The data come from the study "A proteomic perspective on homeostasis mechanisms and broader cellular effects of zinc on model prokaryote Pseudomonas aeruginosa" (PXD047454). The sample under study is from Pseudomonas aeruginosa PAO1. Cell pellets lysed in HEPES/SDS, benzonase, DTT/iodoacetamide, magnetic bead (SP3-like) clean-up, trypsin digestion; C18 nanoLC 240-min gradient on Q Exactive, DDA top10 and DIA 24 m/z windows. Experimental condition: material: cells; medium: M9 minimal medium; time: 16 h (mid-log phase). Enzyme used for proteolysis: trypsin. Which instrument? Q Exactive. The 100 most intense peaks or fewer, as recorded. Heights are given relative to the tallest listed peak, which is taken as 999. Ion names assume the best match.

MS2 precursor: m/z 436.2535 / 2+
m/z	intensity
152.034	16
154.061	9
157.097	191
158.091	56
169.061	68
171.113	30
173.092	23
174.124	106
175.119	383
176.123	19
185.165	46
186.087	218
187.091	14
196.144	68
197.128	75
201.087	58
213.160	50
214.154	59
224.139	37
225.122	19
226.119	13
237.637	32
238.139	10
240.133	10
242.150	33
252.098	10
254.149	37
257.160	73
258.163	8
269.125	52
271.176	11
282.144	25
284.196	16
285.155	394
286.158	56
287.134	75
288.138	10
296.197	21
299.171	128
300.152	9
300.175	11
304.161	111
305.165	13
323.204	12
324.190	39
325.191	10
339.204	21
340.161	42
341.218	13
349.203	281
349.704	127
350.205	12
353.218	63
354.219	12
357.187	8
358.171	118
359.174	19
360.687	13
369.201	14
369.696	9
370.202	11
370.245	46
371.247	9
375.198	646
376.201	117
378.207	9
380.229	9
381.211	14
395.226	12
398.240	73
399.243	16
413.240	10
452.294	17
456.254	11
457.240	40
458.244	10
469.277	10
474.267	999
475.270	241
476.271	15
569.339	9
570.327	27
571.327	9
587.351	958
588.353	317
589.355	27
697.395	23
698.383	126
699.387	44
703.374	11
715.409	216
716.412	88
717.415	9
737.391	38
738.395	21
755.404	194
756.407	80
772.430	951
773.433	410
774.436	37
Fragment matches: 175.119 y1 | 304.161 y2 | 375.198 y3 | 474.267 y4 | 237.637 y4^2+ | 587.351 y5 | 715.409 y6 | 772.430 y7 | 157.097 b2 | 285.155 b3 | 398.240 b4 | 158.091 y1-NH3 | 287.134 y2-NH3 | 357.187 y3-H2O | 358.171 y3-NH3 | 456.254 y4-H2O | 457.240 y4-NH3 | 569.339 y5-H2O | 570.327 y5-NH3 | 698.383 y6-NH3 | 349.203 y6-H2O^2+ | 755.404 y7-NH3 | 378.207 y7-NH3^2+ | 380.229 b4-H2O | 381.211 b4-NH3 | 257.160 a3 | 370.245 a4 | 171.113 int VA | 173.092 int AE-CO | 185.165 int LV-CO | 186.087 int GQ | 201.087 int AE | 213.160 int LV | 214.154 int QL-CO | 242.150 int QL | 282.144 int VAE-H2O | 284.196 int LVA | 299.171 int GQL | 300.152 int VAE | 341.218 int QLV | 413.240 int LVAE | 176.123 y1 isotope | 187.091 int GQ isotope | 238.139 y4^2+ isotope | 258.163 a3 isotope | 286.158 b3 isotope | 288.138 y2-NH3 isotope | 300.175 int GQL isotope | 305.165 y2 isotope | 349.704 y6-H2O^2+ isotope | 350.205 y6-H2O^2+ 2nd isotope | 359.174 y3-NH3 isotope | 371.247 a4 isotope | 376.201 y3 isotope | 399.243 b4 isotope | 458.244 y4-NH3 isotope | 475.270 y4 isotope | 476.271 y4 2nd isotope | 571.327 y5-NH3 isotope | 588.353 y5 isotope | 589.355 y5 2nd isotope | 699.387 y6-NH3 isotope | 716.412 y6 isotope | 717.415 y6 2nd isotope | 756.407 y7-NH3 isotope | 773.433 y7 isotope | 774.436 y7 2nd isotope
Top hit: VGQLVAER
Est. probability: 99%
PTMs: none
Calculated monoisotopic mass: 870.4923 Da
From protein: Large ribosomal subunit protein uL18 (rplR, Q9HWF1)
Residues: 73-80